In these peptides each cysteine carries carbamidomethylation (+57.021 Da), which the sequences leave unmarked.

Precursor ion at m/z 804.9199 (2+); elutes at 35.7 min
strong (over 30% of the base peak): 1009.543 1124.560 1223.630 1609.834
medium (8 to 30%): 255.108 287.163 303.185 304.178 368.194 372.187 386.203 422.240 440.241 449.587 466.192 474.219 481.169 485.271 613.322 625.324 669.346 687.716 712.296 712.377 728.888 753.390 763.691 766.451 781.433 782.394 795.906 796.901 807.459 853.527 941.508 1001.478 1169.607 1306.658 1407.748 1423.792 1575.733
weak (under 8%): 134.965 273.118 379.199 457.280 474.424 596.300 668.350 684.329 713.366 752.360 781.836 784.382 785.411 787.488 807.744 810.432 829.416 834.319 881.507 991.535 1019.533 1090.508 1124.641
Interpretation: NASLVDEVLDIHQR
Probability: 0.99
Chemical formula: C68H113N21O24
Theoretical neutral mass: 1607.8267 Da
Precursor mass error: -0.9 ppm
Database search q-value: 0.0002
Protein's organism: Escherichia coli
Residues whose order the peaks leave open: N1-A2, E7-V8, D10-I11, Q13-R14
Explained peaks: 255.108 = b3-H2O, 273.118 = b3, 368.194 = b4-H2O, 386.203 = b4, 440.241 = y3, 457.280 = a5, 485.271 = b5, 668.350 = y5, 712.377 = y12++, 781.433 = y6, 795.906 = precursor-H2O++, 941.508 = b9, 991.535 = y8-H2O, 1009.543 = y8, 1124.560 = y9, 1169.607 = b11, 1223.630 = y10, 1306.658 = b12

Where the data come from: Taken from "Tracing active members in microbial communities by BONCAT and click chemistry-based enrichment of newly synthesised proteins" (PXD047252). Organisms in this study: Saccharomyces cerevisiae and Escherichia coli str. K-12 substr. W3110. Ball-mill lysis, acetone or methanol/chloroform protein extraction, click-chemistry biotin tagging, enrichment on amino acid-blocked streptavidin beads with DTT elution, FASP tryptic digestion; nanoLC timsTOF Pro in PASEF mode. Experimental condition: extract: newly synthesised protein eluate (amino acid-blocked streptavidin beads). Digestion of the proteins employed trypsin. What were the spectra measured on? Bruker Daltonics timsTOF series.